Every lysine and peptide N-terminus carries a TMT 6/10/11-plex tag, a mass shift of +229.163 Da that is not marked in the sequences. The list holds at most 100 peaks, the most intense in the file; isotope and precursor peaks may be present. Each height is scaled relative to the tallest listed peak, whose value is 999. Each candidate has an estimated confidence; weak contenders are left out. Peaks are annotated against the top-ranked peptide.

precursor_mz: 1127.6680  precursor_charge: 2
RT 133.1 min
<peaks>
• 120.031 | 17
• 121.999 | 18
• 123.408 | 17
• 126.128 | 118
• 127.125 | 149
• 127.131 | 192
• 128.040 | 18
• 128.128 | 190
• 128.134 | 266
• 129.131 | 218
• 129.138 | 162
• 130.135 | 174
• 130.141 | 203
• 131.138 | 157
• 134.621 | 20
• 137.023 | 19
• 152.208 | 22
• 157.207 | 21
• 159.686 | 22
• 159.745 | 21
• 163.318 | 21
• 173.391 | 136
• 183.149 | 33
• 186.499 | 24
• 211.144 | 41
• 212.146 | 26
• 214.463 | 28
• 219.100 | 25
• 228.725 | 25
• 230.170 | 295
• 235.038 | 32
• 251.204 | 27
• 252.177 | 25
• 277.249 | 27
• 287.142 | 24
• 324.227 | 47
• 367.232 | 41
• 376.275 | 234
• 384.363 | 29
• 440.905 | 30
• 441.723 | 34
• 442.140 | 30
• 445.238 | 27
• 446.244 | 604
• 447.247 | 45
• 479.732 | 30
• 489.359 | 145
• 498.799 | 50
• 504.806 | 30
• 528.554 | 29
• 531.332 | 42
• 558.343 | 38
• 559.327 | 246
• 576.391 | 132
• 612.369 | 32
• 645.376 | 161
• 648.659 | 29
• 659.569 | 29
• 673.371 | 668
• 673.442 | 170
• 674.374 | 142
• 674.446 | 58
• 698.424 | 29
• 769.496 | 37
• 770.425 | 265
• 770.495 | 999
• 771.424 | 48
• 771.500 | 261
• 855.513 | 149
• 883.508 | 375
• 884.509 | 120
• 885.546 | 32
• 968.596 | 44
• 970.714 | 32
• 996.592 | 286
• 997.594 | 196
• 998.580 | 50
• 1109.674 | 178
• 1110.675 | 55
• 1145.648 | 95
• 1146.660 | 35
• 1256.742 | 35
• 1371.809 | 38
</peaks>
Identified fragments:
ion	m/z
tag reporter	126.128
tag reporter	127.125
tag reporter	127.131
tag reporter	128.128
tag reporter	128.134
tag reporter	129.131
tag reporter	129.138
tag reporter	130.135
tag reporter	130.141
tag reporter	131.138
int. PI-CO	183.149
int. PI	211.144
tag ion	230.170
int. PIL	324.227
y1	376.275
b2	446.244
b2 M+1	447.247
y2	489.359
a3	531.332
b3	559.327
y3	576.391
a4	645.376
b4	673.371
y4	673.442
b4 M+1	674.374
y4 M+1	674.446
int. PILIFN	698.424
b5	770.425
y5	770.495
b5 M+1	771.424
y5 M+1	771.500
a6	855.513
b6	883.508
b6 M+1	884.509
a7	968.596
b7	996.592
b7 M+1	997.594
y7	998.580
b8	1109.674
b8 M+1	1110.675
y8	1145.648
y8 M+1	1146.660
b9	1256.742
y10	1371.809
ID: TDLNPILIFNNPPSIK
Match probability: 99%
Organism: Drosophila melanogaster | Neutral mass: 2253.321 Da

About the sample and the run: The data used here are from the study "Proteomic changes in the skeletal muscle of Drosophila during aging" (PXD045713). Sample: Drosophila melanogaster. Conditions of this sample: run type: fraction series; strain: w1118; material: thorax (skeletal muscle), male; mixed conditions: age 1 week and 8 weeks; fraction: 10. Cleaved with trypsin. The measurements used Orbitrap Fusion as the mass spectrometer and HCD for fragmentation.